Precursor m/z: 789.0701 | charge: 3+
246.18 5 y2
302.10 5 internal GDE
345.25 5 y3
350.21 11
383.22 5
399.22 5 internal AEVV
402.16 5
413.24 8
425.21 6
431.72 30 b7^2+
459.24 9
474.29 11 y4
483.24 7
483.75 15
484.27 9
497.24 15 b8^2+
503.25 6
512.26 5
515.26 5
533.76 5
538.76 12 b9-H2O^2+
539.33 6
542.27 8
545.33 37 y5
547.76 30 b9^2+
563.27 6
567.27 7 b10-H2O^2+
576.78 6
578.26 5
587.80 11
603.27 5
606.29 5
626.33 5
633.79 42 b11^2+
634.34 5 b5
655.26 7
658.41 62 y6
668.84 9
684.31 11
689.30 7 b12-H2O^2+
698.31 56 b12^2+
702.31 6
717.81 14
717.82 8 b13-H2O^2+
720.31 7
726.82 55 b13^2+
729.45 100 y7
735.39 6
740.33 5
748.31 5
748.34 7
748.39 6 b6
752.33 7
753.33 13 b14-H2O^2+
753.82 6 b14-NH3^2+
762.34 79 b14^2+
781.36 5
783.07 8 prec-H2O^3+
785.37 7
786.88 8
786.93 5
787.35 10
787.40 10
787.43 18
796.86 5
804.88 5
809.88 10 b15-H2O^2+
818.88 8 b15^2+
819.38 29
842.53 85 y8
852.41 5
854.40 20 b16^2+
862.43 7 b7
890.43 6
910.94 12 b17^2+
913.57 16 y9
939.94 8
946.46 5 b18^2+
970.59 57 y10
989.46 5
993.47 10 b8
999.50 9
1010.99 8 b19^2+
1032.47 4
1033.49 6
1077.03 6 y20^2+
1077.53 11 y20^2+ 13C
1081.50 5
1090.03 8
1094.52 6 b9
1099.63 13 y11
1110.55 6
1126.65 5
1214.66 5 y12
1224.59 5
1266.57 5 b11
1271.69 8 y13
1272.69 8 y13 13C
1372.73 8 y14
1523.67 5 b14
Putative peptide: VLHFHNNMTGDEGALAIAEVVK (99%)
Modified residues: none
Precursor error: -0.5 ppm
Share of listed intensity explained: 70%
Cleavages seen: 17 of 21
Protein: RAN GTPase-activating protein 2 (RANGAP2, Q9M651)
Location: 274-295
Organism: Arabidopsis thaliana
Observed mass: 2364.188 Da
Order taken from the database: V1-L2, H3-H5, V21-K22

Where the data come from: Sample species: Arabidopsis thaliana. The sample: extract: IgG bead affinity purification, in-gel tryptic digest. Proteolysis: trypsin. The mass spectrometer was maXis.